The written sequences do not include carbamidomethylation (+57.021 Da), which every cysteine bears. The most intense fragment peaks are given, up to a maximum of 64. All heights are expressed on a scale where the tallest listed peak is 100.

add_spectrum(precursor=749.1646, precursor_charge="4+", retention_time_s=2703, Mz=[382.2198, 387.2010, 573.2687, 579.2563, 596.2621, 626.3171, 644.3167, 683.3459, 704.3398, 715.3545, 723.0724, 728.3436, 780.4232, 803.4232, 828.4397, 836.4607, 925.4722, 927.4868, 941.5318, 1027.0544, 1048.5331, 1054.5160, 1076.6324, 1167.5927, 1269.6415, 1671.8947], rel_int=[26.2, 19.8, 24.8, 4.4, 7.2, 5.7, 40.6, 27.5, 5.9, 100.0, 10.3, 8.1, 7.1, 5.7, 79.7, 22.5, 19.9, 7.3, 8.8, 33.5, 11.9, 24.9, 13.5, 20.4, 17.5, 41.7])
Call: GPNPETPEILKPDVIAPGLNILAAWPDR (high)
PTMs: none
Elemental formula: C137H217N35O40
Calculated mass: 2992.6022 Da
Error: +9.0 ppm
Matched intensity: 66%
Neutral mass: 2992.629 Da
Order taken from the database: G1-T6, P7-L10, K11-A16, P17-N20, P26-R28
Explained peaks: 387.2010 = y3, 573.2687 = y4, 596.2621 = b6, 644.3167 = y5, 715.3545 = y6, 828.4397 = y7, 836.4607 = b16++, 941.5318 = y8, 1027.0544 = b20++, 1048.5331 = b10, 1671.8947 = b16

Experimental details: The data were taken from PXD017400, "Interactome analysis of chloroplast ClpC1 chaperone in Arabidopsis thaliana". Taxonomy: Arabidopsis thaliana. Sample conditions: material: rosette leaf, StrepTactin affinity eluate. Cleavage enzyme: trypsin. The instrument was Q Exactive.